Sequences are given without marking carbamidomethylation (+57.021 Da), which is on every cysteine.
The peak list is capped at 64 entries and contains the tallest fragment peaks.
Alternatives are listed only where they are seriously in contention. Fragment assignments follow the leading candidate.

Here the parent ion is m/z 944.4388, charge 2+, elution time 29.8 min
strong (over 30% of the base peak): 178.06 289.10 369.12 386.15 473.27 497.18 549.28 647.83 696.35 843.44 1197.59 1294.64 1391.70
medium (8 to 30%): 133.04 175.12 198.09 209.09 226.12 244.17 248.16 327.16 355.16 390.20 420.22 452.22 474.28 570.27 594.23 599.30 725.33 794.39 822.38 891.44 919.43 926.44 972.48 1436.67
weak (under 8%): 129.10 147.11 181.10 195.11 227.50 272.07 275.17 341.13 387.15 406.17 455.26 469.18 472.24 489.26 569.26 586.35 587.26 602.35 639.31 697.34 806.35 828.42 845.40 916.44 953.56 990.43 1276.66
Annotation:
147.11	y1 +K
248.16	y2 +T
473.27	y4 +PQ
586.35	y5 +I
843.44	y7 +PC
972.48	y8 +E
1197.59	y10 +PQ
599.30	y10^2
1294.64	y11 +P
647.83	y11^2
1391.70	y12 +P
696.35	y12^2
209.09	b2 +(-17.03)-QP
369.12	b3 +C
497.18	b4 +Q
594.23	b5 +P
129.10	y1-18
455.26	y4-18
639.31	y11-17^2
181.10	a2
341.13	a3
469.18	a4
195.11	internal PP
226.12	internal QP
289.10	internal CQ
327.16	internal PQT
386.15	internal PCQ
420.22	internal QPPP
452.22	internal PPQE
725.33	internal PQEPCI
133.04	immonium C(cam)
Call: (-17.03)-QPCQPPPQEPCIPQTK
Estimated probability: 99%
Modifications: cyclisation to pyroglutamate on the N-terminus
Chemical formula: C81H126N22O26S2
Mass error: -1.3 ppm
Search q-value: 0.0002
Source protein: Small proline-rich protein 3 (SPRR3, Q3ZBS5)
Protein's organism: Bos taurus

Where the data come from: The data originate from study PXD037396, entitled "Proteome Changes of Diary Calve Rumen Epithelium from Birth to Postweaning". Derived from Bos taurus. Conditions of this sample: strain: Holstein; material: rumen epithelium. The protease here was trypsin. How were the spectra acquired? On Q Exactive HF, using HCD.